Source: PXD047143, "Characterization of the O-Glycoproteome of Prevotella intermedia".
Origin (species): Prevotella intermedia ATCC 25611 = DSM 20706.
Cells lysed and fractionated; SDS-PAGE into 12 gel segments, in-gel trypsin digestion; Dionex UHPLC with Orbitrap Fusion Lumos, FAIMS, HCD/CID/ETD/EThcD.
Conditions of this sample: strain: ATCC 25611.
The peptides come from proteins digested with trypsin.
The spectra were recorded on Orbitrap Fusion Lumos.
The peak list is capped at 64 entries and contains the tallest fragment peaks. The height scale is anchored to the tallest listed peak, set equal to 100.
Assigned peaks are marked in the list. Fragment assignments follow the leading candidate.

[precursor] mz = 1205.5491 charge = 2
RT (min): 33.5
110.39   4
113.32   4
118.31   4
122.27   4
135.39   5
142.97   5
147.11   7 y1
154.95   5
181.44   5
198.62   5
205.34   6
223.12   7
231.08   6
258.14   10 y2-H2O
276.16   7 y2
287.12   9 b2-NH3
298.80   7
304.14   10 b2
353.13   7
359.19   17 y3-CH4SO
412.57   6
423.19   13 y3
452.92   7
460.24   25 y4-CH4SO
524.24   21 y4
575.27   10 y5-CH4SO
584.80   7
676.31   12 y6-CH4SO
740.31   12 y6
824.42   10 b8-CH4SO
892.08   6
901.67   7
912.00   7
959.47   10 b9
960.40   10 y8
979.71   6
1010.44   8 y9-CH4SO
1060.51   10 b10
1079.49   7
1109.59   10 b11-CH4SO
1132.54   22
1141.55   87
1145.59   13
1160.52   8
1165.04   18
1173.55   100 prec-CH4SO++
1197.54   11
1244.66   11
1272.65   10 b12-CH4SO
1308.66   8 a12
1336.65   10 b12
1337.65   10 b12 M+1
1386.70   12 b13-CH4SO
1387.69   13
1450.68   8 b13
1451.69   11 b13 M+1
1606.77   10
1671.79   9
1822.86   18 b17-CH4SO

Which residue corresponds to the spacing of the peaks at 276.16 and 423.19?
For a gap of 147.03, the match is methionine (M) with oxidation, with residue mass 147.04.

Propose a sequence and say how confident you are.
M(ox)RPGLTSEATLYNGYTDTM(ox)EK (0.99)

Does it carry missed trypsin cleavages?
None present.

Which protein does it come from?
Sugar transferase (CTI18_06615, A0A2G8IBW2), residues 149 to 169 (not unique: other genes encoding it, 11).

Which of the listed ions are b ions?
b2, b9, b10, b12 and b13.

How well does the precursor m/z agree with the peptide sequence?
Theoretical m/z 1205.5487; mass error +0.3 ppm.